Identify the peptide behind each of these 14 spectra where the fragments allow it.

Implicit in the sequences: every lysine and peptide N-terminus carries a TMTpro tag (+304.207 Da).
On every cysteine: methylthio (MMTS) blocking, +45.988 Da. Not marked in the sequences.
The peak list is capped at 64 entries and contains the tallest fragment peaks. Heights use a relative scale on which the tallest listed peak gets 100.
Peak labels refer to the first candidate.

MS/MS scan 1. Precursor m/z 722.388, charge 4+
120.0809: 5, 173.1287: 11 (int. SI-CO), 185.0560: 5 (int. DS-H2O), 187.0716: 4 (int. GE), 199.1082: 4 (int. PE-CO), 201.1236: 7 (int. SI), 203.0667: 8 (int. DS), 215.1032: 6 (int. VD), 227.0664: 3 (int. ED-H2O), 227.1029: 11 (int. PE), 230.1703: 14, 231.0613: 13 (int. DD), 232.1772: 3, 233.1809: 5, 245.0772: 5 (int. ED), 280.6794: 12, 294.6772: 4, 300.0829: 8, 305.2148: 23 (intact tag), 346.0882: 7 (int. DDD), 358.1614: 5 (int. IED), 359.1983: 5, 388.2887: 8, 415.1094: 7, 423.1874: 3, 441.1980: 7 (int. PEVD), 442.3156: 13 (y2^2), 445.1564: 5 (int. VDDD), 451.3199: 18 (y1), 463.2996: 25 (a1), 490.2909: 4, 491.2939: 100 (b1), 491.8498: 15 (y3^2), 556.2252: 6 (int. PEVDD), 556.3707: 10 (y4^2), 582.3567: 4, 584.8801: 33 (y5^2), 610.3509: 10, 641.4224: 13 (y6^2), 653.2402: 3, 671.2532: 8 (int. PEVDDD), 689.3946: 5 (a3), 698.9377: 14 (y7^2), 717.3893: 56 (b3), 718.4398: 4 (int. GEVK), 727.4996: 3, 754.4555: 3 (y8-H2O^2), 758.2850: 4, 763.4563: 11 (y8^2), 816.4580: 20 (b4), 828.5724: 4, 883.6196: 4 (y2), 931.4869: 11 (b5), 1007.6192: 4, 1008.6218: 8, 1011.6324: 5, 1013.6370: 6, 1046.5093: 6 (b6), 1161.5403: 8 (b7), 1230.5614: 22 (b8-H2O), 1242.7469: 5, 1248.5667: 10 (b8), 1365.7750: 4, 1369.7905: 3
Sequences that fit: {"WPEVDDDSIEDLGEVKK": "99%"}

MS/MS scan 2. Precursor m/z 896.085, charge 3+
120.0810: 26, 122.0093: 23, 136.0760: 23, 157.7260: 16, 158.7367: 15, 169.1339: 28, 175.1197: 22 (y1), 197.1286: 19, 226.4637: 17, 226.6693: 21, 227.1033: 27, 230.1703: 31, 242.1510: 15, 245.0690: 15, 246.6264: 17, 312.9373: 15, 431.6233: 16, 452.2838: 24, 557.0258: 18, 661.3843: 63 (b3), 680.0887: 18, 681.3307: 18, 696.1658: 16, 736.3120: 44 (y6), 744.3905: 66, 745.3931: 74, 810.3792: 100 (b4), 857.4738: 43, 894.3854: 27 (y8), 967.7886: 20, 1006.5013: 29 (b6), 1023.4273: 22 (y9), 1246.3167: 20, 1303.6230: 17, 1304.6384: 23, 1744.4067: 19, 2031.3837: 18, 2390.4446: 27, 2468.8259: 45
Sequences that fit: {"DLQCPVLQSSELEGTPEVSCR": "90%"}

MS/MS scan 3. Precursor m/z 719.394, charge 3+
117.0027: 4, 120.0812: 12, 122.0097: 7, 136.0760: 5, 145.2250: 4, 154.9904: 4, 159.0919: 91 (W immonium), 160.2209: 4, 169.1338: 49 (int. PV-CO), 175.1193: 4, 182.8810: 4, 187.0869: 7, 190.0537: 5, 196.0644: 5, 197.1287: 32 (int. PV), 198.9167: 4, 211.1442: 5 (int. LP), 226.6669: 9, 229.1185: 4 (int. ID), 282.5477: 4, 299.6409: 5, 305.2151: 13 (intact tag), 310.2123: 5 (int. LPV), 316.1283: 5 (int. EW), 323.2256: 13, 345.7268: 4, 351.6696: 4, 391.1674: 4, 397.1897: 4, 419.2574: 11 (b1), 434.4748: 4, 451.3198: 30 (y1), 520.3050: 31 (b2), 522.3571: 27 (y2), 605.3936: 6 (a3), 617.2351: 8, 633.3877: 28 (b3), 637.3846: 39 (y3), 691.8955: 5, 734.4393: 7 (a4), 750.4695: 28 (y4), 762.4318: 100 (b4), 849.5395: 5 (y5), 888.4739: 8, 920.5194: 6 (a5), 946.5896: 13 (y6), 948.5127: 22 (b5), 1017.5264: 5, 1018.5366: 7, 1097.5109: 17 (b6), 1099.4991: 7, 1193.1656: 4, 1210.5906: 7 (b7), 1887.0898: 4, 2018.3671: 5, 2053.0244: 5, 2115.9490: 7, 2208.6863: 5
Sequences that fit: {"NTLEWCLPVIDAK": "99%"}

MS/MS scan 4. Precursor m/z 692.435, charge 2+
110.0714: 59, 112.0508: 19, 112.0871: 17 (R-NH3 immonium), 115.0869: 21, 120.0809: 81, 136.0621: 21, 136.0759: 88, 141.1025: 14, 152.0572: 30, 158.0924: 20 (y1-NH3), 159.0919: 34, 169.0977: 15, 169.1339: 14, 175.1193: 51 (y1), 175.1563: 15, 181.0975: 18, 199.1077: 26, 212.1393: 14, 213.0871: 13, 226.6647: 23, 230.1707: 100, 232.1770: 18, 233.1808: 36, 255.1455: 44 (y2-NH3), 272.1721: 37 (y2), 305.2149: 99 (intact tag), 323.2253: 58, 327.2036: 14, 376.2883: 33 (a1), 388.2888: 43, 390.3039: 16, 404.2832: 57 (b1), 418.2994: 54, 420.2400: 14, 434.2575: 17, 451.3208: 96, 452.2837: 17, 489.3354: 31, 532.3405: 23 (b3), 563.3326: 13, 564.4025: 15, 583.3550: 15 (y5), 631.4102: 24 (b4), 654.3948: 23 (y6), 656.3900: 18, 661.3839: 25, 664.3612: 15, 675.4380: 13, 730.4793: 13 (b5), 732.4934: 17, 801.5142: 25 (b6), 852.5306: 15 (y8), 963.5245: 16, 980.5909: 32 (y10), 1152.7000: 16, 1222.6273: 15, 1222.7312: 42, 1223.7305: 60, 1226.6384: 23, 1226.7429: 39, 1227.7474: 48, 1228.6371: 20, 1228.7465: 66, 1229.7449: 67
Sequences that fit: {"VAGVVAPTLPR": "99%"}

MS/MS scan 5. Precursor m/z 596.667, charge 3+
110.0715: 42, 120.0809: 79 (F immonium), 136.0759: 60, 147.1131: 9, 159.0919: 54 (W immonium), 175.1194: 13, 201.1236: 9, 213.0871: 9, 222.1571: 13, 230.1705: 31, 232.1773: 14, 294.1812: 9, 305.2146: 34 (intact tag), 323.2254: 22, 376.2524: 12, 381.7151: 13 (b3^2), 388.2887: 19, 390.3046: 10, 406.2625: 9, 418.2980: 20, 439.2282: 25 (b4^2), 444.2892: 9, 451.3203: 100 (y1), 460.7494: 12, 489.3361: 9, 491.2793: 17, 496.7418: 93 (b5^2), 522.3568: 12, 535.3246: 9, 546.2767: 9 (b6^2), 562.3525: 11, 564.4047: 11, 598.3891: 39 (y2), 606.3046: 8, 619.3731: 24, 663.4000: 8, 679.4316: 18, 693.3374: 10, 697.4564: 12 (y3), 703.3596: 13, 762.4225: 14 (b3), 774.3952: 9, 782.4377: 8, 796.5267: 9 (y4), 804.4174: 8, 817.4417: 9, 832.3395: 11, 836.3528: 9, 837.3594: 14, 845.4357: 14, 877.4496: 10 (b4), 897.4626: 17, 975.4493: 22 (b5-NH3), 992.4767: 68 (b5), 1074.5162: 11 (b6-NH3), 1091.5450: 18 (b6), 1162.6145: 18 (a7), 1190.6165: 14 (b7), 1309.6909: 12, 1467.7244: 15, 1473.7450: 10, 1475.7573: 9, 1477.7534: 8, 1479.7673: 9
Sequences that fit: {"RWDDDVVFK": "99%"}

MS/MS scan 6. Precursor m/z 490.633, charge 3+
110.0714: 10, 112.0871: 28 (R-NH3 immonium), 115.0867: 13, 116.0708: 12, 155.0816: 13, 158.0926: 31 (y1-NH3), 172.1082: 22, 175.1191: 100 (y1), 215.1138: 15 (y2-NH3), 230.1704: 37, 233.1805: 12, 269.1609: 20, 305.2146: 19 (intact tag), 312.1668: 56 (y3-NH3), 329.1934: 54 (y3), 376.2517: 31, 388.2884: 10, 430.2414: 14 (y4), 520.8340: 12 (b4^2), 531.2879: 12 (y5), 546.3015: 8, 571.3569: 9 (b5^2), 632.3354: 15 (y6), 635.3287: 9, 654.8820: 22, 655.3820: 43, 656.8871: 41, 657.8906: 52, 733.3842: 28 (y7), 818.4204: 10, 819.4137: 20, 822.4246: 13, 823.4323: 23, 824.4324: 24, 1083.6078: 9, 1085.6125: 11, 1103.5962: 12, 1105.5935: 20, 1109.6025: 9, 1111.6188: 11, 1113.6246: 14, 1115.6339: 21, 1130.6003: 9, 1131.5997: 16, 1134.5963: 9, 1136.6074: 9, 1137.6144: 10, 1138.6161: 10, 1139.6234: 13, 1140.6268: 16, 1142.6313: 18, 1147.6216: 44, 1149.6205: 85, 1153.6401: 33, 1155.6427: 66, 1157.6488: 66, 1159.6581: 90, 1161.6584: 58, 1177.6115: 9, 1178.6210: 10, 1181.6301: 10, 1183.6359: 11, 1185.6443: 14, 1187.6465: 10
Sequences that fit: {"KTTTTPGR": "99%"}

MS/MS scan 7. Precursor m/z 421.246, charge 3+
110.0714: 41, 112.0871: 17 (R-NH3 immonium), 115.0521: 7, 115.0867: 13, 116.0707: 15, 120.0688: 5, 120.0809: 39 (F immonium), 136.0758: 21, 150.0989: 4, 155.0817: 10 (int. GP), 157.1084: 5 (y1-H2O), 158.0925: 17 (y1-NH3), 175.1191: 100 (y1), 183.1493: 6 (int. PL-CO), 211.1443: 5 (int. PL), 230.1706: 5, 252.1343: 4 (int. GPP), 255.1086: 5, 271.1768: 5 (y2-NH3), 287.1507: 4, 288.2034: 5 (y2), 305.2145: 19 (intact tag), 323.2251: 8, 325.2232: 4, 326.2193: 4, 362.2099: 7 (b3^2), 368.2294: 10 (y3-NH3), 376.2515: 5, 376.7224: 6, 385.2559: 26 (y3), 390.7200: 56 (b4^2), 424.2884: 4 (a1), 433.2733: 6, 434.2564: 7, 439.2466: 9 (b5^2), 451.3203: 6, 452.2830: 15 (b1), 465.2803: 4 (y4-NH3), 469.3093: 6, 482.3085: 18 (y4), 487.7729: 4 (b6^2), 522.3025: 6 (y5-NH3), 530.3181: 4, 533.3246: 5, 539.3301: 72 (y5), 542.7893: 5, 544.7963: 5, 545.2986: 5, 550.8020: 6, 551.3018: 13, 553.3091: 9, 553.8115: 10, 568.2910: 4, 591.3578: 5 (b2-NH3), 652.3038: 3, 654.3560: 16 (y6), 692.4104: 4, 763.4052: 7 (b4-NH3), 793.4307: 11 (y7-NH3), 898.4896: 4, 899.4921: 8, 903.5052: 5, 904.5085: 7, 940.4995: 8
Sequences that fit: {"FRDGPPLR": "99%"}

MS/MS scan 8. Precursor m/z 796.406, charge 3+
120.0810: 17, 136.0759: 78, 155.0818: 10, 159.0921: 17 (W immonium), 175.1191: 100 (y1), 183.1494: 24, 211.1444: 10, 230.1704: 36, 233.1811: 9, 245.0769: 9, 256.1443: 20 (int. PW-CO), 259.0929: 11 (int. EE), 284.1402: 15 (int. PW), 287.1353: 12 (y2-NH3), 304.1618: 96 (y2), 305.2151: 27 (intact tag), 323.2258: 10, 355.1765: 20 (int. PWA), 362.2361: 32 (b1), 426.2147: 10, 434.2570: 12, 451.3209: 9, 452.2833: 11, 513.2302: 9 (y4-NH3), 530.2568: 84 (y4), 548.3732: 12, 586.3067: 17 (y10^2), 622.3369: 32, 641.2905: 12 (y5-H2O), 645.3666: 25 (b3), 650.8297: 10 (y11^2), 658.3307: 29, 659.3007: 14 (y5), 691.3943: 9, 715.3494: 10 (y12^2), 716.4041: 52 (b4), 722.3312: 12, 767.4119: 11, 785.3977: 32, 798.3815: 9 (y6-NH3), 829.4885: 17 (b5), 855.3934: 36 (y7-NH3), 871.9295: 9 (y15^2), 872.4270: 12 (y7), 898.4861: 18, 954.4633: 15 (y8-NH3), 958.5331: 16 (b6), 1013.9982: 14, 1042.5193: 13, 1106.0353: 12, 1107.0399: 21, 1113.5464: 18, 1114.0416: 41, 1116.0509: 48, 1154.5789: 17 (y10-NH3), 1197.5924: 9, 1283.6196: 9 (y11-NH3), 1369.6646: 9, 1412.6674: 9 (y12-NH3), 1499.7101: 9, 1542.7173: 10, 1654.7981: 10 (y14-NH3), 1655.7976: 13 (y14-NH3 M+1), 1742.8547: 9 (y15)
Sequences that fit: {"GPWALEEESLVGREPEER": "99%"}

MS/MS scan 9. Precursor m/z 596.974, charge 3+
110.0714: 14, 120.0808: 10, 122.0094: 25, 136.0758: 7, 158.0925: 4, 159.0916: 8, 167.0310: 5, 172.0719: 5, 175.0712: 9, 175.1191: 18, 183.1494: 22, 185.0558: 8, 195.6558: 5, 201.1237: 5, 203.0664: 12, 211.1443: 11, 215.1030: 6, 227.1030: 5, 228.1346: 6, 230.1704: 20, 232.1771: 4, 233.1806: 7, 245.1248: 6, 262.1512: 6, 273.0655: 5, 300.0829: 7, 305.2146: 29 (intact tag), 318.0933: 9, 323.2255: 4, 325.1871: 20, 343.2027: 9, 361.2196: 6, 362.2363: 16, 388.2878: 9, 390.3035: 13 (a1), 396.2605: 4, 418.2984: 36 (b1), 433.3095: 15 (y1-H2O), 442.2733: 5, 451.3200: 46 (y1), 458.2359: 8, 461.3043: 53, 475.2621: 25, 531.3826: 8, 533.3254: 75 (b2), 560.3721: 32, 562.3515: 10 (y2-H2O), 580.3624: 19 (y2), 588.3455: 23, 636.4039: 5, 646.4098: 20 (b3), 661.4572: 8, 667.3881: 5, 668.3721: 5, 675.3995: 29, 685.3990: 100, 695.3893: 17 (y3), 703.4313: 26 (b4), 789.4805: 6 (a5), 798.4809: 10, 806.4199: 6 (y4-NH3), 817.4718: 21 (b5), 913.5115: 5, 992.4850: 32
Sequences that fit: {"IDLGNCQDEK": "99%"}

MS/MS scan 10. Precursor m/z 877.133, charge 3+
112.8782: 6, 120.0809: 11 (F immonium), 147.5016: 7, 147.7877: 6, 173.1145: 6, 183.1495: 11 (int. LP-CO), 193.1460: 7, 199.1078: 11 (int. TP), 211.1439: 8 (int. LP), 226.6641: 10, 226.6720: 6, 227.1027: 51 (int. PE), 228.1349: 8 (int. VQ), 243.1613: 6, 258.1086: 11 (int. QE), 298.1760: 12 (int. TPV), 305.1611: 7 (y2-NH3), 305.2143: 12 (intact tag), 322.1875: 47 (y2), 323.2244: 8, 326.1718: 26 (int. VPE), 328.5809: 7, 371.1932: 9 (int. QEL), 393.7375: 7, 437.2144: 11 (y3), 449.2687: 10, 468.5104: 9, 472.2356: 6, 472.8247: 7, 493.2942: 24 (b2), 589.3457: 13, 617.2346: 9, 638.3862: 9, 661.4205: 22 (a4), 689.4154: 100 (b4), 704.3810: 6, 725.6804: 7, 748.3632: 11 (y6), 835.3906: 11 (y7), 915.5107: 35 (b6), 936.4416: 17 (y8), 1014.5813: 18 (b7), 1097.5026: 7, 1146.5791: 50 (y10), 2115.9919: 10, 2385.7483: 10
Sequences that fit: {"STPVPEVVQELPLTSPVDDFR": "99%"}

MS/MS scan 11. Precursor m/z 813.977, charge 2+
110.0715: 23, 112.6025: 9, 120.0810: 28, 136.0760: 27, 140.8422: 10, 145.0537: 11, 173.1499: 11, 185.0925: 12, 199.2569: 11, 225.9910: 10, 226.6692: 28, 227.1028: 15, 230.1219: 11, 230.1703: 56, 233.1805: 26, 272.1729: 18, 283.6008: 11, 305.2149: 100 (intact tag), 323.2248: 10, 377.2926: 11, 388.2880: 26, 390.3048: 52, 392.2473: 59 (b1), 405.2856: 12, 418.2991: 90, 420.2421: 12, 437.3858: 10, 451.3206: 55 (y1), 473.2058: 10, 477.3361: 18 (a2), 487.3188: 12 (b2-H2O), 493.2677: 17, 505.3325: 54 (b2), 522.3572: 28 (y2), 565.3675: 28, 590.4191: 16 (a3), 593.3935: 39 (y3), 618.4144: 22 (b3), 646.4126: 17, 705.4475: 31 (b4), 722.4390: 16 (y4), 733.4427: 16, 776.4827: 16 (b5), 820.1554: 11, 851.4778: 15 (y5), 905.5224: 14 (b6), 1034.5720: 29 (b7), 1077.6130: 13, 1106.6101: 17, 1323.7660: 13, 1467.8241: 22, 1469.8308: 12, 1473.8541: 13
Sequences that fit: {"SLLSAEEAAK": "99%"}

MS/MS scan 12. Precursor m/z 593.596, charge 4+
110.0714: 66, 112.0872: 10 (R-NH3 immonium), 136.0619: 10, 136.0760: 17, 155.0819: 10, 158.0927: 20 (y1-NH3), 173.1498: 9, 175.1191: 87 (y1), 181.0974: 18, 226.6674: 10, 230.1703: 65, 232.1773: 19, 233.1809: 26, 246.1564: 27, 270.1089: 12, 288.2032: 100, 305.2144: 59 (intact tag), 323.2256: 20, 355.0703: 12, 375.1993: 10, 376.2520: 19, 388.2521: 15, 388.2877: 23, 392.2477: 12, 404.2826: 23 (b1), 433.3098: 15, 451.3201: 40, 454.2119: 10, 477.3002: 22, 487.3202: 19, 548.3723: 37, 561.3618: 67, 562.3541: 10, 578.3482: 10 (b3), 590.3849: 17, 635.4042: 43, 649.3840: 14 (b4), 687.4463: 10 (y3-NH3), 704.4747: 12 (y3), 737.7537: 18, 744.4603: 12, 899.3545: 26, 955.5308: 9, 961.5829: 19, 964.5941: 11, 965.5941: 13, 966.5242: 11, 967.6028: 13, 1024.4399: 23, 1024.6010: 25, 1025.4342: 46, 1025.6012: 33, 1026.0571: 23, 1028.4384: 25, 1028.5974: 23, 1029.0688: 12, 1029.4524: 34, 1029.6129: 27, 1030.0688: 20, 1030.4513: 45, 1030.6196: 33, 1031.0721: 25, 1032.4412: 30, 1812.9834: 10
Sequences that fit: {"VSSAEGAAKEEPKR": "90%"}

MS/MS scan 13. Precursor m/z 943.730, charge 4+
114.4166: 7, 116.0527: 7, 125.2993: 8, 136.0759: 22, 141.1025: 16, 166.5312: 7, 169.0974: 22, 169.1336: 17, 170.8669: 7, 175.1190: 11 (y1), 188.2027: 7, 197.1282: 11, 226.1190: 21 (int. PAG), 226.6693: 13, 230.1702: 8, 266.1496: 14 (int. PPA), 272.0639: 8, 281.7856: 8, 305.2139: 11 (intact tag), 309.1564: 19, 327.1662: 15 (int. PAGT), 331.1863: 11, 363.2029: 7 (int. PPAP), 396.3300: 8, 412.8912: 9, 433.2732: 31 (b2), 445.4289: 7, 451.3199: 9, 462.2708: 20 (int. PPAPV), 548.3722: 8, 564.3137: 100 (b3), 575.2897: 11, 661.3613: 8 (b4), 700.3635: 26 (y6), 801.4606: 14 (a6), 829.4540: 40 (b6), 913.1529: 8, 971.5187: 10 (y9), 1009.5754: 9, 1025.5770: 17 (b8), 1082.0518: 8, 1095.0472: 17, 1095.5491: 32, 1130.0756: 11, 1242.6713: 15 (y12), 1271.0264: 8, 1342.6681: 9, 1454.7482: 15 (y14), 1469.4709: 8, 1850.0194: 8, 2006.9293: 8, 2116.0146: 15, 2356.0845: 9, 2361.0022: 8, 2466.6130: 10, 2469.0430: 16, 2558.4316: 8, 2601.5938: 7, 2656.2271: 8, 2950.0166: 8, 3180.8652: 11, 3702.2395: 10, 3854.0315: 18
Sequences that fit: {"GAMPPAPVPAGTPAPPGPATMM(ox)PDGTLGLTPPTTER": "45%", "GAMPPAPVPAGTPAPPGPATM(ox)MPDGTLGLTPPTTER": "40%"}

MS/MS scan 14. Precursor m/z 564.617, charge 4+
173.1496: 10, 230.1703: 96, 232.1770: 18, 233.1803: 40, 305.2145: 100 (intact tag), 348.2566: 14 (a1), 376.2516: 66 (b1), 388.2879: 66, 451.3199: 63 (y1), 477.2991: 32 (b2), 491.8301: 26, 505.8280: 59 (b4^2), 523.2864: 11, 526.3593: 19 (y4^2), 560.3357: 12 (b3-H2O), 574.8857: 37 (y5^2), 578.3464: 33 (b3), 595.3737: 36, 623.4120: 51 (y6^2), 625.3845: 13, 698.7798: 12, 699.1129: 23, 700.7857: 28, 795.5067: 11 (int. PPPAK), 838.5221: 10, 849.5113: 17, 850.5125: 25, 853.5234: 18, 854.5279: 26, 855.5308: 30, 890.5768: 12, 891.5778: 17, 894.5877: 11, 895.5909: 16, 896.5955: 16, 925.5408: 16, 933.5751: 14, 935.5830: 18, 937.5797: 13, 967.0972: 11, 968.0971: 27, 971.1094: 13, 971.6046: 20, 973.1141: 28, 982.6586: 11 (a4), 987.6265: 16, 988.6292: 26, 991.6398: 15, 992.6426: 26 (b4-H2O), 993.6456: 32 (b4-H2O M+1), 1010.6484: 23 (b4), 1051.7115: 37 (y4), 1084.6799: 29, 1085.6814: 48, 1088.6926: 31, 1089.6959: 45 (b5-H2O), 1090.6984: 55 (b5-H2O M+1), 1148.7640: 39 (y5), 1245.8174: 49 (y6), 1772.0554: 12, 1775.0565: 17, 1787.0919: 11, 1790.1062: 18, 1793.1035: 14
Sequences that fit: {"ATTKPPPAKK": "99%"}

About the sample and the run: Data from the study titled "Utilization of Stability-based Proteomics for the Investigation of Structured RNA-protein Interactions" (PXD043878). Taxon: Homo sapiens. Conditions of this sample: strain: LNCaP; material: nuclear lysate. The proteins underwent trypsin digestion. Fragmentation was carried out by HCD, with Orbitrap Exploris 480 as the instrument.